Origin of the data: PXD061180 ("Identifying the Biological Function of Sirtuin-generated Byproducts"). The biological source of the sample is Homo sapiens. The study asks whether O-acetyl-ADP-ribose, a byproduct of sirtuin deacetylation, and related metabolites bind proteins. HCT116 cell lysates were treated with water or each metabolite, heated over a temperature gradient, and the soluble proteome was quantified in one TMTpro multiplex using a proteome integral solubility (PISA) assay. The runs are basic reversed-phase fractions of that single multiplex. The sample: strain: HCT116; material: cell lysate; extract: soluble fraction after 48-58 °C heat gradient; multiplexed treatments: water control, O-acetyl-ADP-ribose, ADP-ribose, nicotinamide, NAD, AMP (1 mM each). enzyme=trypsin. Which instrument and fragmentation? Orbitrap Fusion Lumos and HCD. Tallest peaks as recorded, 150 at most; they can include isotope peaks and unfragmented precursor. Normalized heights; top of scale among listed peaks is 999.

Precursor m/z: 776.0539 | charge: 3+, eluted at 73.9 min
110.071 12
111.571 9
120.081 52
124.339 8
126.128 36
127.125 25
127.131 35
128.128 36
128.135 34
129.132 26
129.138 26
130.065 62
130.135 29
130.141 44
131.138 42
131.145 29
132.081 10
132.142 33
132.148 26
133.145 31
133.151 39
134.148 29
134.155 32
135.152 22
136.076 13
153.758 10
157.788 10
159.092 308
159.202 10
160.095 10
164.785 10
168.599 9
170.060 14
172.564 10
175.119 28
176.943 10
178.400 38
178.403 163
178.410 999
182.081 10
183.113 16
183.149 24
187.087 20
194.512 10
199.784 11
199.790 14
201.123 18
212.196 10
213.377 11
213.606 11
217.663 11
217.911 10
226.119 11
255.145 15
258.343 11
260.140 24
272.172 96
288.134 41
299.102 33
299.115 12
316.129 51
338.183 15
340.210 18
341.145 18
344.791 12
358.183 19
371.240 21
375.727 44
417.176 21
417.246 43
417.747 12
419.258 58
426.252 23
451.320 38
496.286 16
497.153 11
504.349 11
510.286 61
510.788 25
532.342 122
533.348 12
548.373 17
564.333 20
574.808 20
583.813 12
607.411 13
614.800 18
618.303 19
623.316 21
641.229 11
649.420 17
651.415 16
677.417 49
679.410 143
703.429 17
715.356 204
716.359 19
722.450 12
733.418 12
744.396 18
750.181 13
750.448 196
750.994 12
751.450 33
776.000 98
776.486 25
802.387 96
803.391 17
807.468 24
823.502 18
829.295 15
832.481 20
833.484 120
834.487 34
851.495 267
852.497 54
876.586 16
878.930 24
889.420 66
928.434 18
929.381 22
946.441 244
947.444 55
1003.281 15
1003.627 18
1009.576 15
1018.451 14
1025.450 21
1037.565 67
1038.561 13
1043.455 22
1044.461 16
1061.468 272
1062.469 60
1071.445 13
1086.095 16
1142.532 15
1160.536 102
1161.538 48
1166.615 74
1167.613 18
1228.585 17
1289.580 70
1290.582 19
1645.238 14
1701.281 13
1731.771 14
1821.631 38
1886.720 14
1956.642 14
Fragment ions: 175.12 [y1 +R], 272.17 [y2 +P], 371.24 [y3 +V], 618.30 [y5 +SC(cam)], 715.36 [y6 +P], 358.18 [y6²⁺], 802.39 [y7 +S], 889.42 [y8 +S], 946.44 [y9 +G], 1061.47 [y10 +D], 1160.54 [y11 +V], 1289.58 [y12 +E], 419.26 [b1 +(tmtpro)-N], 532.34 [b2 +L], 679.41 [b3 +F], 750.45 [b4 +A], 851.50 [b5 +T], 1037.57 [b6 +W], 1166.62 [b7 +E], 255.15 [y2-NH3], 928.43 [y9-H2O], 1043.46 [y10-H2O], 1142.53 [y11-H2O], 733.42 [b4-NH3], 833.48 [b5-H2O], 504.35 [a2], 651.42 [a3], 722.45 [a4], 823.50 [a5], 1009.58 [a6], 260.14 [internal TW-CO], 288.13 [internal TW], 316.13 [internal WE], 417.18 [internal TWE], 120.08 [imm. F], 159.09 [imm. W], 126.13 [tag reporter], 127.13 [tag reporter], 127.13 [tag reporter], 128.13 [tag reporter], 128.14 [tag reporter], 129.13 [tag reporter], 129.14 [tag reporter], 130.14 [tag reporter], 130.14 [tag reporter], 131.14 [tag reporter], 131.15 [tag reporter], 132.14 [tag reporter], 132.15 [tag reporter], 133.15 [tag reporter], 133.15 [tag reporter], 134.15 [tag reporter], 134.16 [tag reporter], 135.15 [tag reporter], 160.10 [imm. W isotope], 533.35 [b2 isotope], 716.36 [y6 isotope], 751.45 [b4 isotope], 803.39 [y7 isotope], 834.49 [b5-H2O isotope], 852.50 [b5 isotope], 947.44 [y9 isotope], 1038.56 [b6 isotope], 1044.46 [y10-H2O isotope], 1062.47 [y10 isotope], 1161.54 [y11 isotope], 1167.61 [b7 isotope], 1290.58 [y12 isotope]
Interpretation: (tmtpro)-NLFATWEVDGSSPSC(cam)VPR, 0.99
Elemental formula: C96[13C]7H157N25[15N]2O32S
Monoisotopic mass: 2325.1384 Da
Precursor error: +0.6 ppm
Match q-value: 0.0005
Organism: Homo sapiens
Order not shown by the fragments: S14-C15